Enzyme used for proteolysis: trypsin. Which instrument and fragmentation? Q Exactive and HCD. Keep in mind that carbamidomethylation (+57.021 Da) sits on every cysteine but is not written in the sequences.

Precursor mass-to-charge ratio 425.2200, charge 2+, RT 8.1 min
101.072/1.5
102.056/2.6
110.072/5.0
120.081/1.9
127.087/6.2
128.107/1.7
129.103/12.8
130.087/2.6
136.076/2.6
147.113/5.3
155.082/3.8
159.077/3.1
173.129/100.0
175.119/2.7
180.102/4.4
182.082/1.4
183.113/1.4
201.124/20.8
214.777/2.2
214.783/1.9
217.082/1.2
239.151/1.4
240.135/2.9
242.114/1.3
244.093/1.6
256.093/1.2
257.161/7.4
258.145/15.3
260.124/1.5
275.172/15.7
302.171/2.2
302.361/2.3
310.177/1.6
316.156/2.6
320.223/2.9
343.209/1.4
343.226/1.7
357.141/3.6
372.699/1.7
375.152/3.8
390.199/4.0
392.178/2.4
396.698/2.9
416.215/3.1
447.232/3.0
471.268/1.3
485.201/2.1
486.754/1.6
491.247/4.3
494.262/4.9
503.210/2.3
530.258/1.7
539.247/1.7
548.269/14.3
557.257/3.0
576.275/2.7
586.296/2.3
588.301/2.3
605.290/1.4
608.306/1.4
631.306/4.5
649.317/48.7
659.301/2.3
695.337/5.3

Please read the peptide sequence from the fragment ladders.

With a charge of 2+, the precursor at m/z 425.2200 amounts to 848.425 Da as a neutral molecule.

The y series is read from the C-terminus and starts from water plus a proton (19.018):
y1 147.113: +128.095 = K
y2 275.172: +128.059 = Q
y3 390.199: +115.027 = D
y4 491.247: +101.048 = T
y5 548.269: +57.022 = G
y6 649.317: +101.048 = T
The gap from the last y ion to the whole peptide (MH+) is 200.12, which corresponds to maybe L/I + S, or T + V; order not shown

Stepping through the b ions from the N-terminus, beginning from a proton (1.007):
b2 201.124: +200.117 = maybe L/I + S, or T + V; order not shown
b3 302.171: +101.047 = T

That gives [200.117]TGTDQK; these steps do not settle the rest.

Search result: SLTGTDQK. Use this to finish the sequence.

200.117 = SL (calculated 200.116)
Whole peptide: calculated 848.424 Da, measured 848.425.

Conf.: 0.99
Identified fragments:
imm Q	101.072
y1-H2O	129.103
y1-NH3	130.087
y1	147.113
internal TG	159.077
a2	173.129
b2-H2O	183.113
b2	201.124
internal TD	217.082
internal TGT-H2O	242.114
internal DQ	244.093
y2-H2O	257.161
y2-NH3	258.145
internal TGT	260.124
y2	275.172
b3	302.171
y6-H2O++	316.156
y7-H2O++	372.699
internal TGTD	375.152
y3	390.199
parent-H2O++	416.215
y4	491.247
y5-H2O	530.258
y5	548.269
b6-H2O	557.257
y6-H2O	631.306
y6	649.317